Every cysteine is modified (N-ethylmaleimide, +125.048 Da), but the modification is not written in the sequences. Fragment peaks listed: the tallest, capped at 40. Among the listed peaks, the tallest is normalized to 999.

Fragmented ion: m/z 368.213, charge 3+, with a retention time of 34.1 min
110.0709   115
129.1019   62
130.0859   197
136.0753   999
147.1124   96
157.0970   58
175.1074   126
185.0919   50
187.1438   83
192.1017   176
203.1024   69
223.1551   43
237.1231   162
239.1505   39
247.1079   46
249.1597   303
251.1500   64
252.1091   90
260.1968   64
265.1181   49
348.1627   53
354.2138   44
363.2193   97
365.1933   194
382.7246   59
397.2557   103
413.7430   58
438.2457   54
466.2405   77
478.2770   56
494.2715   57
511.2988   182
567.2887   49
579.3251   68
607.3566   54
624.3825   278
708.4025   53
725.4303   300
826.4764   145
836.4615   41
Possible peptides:
1. LYTTLNHIK (fairly high)
2. LYTTLNHLK (very low)
Modifications: none
Calculated mass: 1101.6182 Da
Intensity explained: 86%
Cleavage: one end was not made by the enzyme
Residues whose order the peaks leave open: L1-Y2
Interpreted peaks (first sequence): 147.1124 y1 | 260.1968 y2 | 397.2557 y3 | 511.2988 y4 | 624.3825 y5 | 725.4303 y6 | 363.2193 y6^2 | 826.4764 y7 | 413.7430 y7^2 | 129.1019 y1-18 | 130.0859 y1-17 | 494.2715 y4-17 | 607.3566 y5-17 | 708.4025 y6-17 | 354.2138 y6-18^2 | 249.1597 a2 | 175.1074 internal TT-28 | 185.0919 internal TT-18 | 203.1024 internal TT | 223.1551 internal HI-28 | 237.1231 internal YT-28 | 247.1079 internal YT-18 | 251.1500 internal HI | 252.1091 internal NH | 265.1181 internal YT | 365.1933 internal LNH | 466.2405 internal TLNH | 478.2770 internal LNHI | 110.0709 imm(H) | 136.0753 imm(Y)

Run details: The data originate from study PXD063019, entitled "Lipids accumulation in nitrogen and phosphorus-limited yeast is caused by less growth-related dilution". Species in the dataset: Yarrowia lipolytica and Rhodotorula toruloides. The sample: strain: IFO0880; material: cells; method: label-free data-dependent acquisition, Orbitrap Fusion Lumos. The digestion used trypsin. Precursor fragmentation: HCD.